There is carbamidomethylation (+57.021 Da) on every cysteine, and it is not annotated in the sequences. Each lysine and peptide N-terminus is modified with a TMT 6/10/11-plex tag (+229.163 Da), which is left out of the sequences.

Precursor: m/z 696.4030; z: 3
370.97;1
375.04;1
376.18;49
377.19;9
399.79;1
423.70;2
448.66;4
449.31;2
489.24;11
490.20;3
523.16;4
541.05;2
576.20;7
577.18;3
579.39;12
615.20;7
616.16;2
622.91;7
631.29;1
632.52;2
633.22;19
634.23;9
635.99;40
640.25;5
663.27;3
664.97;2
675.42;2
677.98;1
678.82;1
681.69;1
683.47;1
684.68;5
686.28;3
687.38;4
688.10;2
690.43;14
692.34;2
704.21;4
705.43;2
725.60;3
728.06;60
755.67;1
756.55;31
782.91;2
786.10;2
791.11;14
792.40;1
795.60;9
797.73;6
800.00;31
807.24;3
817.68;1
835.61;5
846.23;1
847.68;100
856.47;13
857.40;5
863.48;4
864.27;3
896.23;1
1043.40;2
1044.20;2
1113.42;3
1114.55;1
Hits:
#1 FEQSAAFFLLAGSLK 0.99
Modified residues: only the fixed ones | Chemical formula: C94[13C]8H157N19[15N]2O25 | Theoretical neutral mass: 2086.1869 Da | Precursor mass error: +0.1 ppm | Intensity explained: 75% | Source protein: DmX-like protein 2 (Dmxl2, Q8BPN8) | Organism: Mus musculus | Order not shown by the fragments: F1-A6
Peaks accounted for: 376.18 [y1], 489.24 [y2], 490.20 [y2 iso1], 576.20 [y3], 577.18 [y3 iso1], 579.39 [b8^2], 633.22 [y4], 635.99 [b9^2], 686.28 [y5-H2O], 687.38 [y5-NH3], 690.43 [parent-H2O^3], 692.34 [b10^2], 728.06 [b11^2], 756.55 [b12^2], 791.11 [b13-H2O^2 or y13^2], 800.00 [b13^2], 847.68 [b14-H2O^2], 856.47 [b14^2 or y14^2], 863.48 [b6]

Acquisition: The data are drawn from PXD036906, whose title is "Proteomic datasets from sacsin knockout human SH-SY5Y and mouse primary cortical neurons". Species sampled: Mus musculus. The digestion used trypsin. Fragmentation | CID. Fragment masses are of low resolution, good to about 0.5 m/z.